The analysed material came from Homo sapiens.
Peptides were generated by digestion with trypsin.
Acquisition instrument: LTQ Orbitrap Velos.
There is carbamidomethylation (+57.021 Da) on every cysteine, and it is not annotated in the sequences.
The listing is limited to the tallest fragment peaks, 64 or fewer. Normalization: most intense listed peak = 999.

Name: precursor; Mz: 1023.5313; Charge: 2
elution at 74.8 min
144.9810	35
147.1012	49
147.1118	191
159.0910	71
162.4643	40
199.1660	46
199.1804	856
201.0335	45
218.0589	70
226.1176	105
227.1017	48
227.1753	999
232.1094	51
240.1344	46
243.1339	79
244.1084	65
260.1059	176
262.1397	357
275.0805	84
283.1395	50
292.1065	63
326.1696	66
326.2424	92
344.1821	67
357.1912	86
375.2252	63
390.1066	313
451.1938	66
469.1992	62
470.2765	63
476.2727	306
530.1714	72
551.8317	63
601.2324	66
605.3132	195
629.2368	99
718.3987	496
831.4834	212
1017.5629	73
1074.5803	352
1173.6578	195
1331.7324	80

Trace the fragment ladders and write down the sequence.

A precursor at m/z 1023.5313 with charge 2+ means a neutral mass of 2045.048 Da.

y series read C-terminus first; origin at water plus a proton (19.018):
y1 147.1118: +128.0940 = K
y2 262.1397: +115.0279 = D
y3 375.2252: +113.0855 = L/I
y4 476.2727: +101.0475 = T
y5 605.3132: +129.0405 = E
y6 718.3987: +113.0855 = L/I
y7 831.4834: +113.0847 = L/I
y8 1017.5629: +186.0795 = W
y9 1074.5803: +57.0174 = G
y10 1173.6578: +99.0775 = V
y12 1331.7324: +158.0746 = a gap that fits A + S, or G + T (order open)
Mass difference, last y ion to MH+: 714.32 = an unassigned stretch

b ladder from the N-terminus, baseline proton = 1.007:
b2 227.1753: +226.1680 = maybe L/I + L/I
b3 326.2424: +99.0671 = V

From b 326.2424, y 1331.7324 and the neutral mass: 389.09 = an unassigned stretch

These steps get as far as (226.1680 Da)V(389.09 Da)(158.0746 Da)VGWLLETLDK, leaving the gaps open. Each L may be isoleucine.

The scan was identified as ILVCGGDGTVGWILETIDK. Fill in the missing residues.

- IL: calculated 226.168, observed 226.1680
- C[Carbamidomethyl]GGD: calculated 389.101, observed 389.09
- GT: calculated 158.069, observed 158.0746
Its calculated mass is 2045.050 Da, and the precursor gives 2045.048.

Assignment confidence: 99%
Fragment assignments: y1 = 147.1118, W immonium = 159.0910, a2 = 199.1804, CG internal = 218.0589, b2 = 227.1753, VC-CO internal = 232.1094, LE internal = 243.1339, GW internal = 244.1084, VC internal = 260.1059, y2 = 262.1397, CGG internal = 275.0805, LET-H2O internal = 326.1696, b3 = 326.2424, LET internal = 344.1821, GWI internal = 357.1912, y3 = 375.2252, CGGD internal = 390.1066, GWIL internal = 470.2765, y4 = 476.2727, y5 = 605.3132, y6 = 718.3987, y7 = 831.4834, y8 = 1017.5629, y9 = 1074.5803, y10 = 1173.6578, y12 = 1331.7324